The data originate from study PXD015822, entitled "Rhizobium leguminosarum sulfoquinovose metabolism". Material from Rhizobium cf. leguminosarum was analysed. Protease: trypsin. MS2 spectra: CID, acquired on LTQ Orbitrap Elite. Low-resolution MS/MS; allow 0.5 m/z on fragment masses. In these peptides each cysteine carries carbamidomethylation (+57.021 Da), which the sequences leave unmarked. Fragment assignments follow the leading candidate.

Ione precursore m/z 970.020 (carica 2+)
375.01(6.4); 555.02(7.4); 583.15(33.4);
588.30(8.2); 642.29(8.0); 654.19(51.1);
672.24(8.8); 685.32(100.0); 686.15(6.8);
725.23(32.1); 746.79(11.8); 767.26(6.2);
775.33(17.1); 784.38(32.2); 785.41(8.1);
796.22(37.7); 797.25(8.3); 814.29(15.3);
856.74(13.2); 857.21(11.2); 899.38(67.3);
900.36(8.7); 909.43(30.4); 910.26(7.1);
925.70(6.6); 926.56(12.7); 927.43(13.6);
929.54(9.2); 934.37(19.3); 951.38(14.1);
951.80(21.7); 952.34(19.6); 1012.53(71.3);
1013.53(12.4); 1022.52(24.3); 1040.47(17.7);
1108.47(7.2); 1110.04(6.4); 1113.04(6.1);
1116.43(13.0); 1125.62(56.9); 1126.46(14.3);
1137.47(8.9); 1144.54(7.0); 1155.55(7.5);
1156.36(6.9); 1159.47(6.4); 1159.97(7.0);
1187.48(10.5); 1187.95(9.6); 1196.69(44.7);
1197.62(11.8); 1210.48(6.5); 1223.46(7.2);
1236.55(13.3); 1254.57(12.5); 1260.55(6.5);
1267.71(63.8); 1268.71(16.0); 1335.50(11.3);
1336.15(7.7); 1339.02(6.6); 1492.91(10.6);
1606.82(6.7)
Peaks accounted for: y6 (588.30) | y7 (685.32) | y8 (784.38) | y9 (899.38) | y10 (1012.53) | y11 (1125.62) | y12 (1196.69) | y13 (1267.71) | y16 (1492.91) | y16++ (746.79) | y17++ (775.33) | y18++ (857.21) | b7 (672.24) | b9 (814.29) | b10 (927.43) | b11 (1040.47) | b12 (1155.55) | b13 (1254.57) | b17 (1606.82) | y11-NH3 (1108.47) | b6-H2O (583.15) | b7-H2O (654.19) | b8-H2O (725.23) | b9-H2O (796.22) | b10-H2O (909.43) | b11-H2O (1022.52) | b12-H2O (1137.47) | b13-H2O (1236.55) | y7 M+1 (686.15) | y8 M+1 (785.41) | b9-H2O M+1 (797.25) | y9 M+1 (900.36) | b10-H2O M+1 (910.26) | y10 M+1 (1013.53) | y11 M+1 (1126.46) | b12 M+1 (1156.36) | y12 M+1 (1197.62) | y13 M+1 (1268.71)
Candidates: {"EPYGPGAAALIDVPAALSAR": "99%"}
PTMs: none
Elemental formula: C87H139N23O27
Calculated monoisotopic mass: 1938.0211 Da
Matched intensity: 78%
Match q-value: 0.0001
Neutral mass: 1938.025 Da
Order not fixed by the main ion series: E1-P2, P5-A7, A15-L17, S18-R20